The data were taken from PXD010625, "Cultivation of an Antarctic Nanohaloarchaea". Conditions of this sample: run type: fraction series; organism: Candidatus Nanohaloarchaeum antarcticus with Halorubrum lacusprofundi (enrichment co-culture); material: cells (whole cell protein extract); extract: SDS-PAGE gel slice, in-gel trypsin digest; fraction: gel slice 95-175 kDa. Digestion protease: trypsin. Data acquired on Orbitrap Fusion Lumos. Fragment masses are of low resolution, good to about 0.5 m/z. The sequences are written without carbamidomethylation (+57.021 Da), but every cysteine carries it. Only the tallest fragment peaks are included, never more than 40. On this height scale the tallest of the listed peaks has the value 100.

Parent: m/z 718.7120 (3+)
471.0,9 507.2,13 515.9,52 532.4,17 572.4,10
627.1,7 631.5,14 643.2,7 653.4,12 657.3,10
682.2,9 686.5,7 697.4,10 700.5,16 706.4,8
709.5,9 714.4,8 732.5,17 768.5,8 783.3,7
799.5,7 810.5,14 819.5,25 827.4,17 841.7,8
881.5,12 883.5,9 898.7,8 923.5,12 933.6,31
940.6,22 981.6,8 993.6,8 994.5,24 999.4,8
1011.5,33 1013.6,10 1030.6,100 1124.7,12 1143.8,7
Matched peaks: y5 532.4; y6 +V 631.5; y7 +T 732.5; y8 +S 819.5; y9 +N 933.6; y10 +P 1030.6; y10^2 515.9; y11 +L 1143.8; y11^2 572.4; b7 643.2; b8 +A 714.4; b9 +L 827.4; b10 +L 940.6; b11 +A 1011.5; b12 +L 1124.7; y10-NH3 1013.6; b8-NH3 697.4; b10-NH3 923.5; b11-H2O 993.6; b11-NH3 994.5; a9 799.5
Top hit: GGGPMNEALLALPNSTVTGQVK
Chance of being right: 0.99
Next best: none found
PTMs: none
Chemical formula: C92H156N26O31S
Precursor error: -0.4 ppm
Bonds covered: 11 of 21
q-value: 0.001
Order taken from the database: G1-E7, T18-K22